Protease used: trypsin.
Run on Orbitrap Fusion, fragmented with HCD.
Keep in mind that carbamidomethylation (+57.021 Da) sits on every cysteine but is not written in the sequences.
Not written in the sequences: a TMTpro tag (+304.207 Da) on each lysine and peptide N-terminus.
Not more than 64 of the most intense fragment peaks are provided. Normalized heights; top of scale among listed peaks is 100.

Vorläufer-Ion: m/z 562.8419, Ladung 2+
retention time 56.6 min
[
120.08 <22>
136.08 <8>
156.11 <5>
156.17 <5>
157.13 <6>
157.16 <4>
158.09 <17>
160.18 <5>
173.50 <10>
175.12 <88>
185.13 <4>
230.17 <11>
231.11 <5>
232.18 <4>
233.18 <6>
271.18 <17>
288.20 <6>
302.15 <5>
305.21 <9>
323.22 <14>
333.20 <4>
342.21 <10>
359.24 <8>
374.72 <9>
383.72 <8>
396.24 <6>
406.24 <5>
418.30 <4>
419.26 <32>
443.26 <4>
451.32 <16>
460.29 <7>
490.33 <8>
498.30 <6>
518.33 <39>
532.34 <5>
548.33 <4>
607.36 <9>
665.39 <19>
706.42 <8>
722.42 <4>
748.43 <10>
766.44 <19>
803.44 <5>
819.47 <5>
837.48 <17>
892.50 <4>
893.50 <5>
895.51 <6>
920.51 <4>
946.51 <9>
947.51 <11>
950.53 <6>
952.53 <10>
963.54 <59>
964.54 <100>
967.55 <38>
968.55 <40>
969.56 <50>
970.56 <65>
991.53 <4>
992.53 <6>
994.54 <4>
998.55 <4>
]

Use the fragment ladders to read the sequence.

A neutral mass of 1123.669 Da follows from the precursor at m/z 562.8419 with charge 2+.

y fragments, read from the C-terminus, starting with one water and one proton (19.018):
y1 175.12: +156.10 = R
y2 288.20: +113.08 = L/I
y3 359.24: +71.04 = A
y4 460.29: +101.05 = T
y5 607.36: +147.07 = F
y6 706.42: +99.06 = V
Intact peptide (MH+) less the final y ion: 418.26 = N with the terminal +304.21

From a start of one proton (1.007), the b ions read from the N-terminal end:
b1 419.26: +418.25 = N with the terminal +304.21
b2 518.33: +99.07 = V
b3 665.39: +147.06 = F
b4 766.44: +101.05 = T
b5 837.48: +71.04 = A
The gap from the last b ion to the whole peptide (MH+, less water) is 269.19, which corresponds to maybe L/I + R; order not shown

The matching sequence is NVFTALR, which has a calculated mass of 1123.667 Da. Telling L from I takes more than these masses.

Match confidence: 0.99
Annotated peaks:
120.08 F immonium
158.09 y1-NH3
175.12 y1
271.18 y2-NH3
288.20 y2
305.21 cleaved tag
342.21 y3-NH3
359.24 y3
419.26 b1
443.26 y4-NH3
460.29 y4
490.33 a2
518.33 b2
607.36 y5
665.39 b3
706.42 y6
748.43 b4-H2O
766.44 b4
819.47 b5-H2O
837.48 b5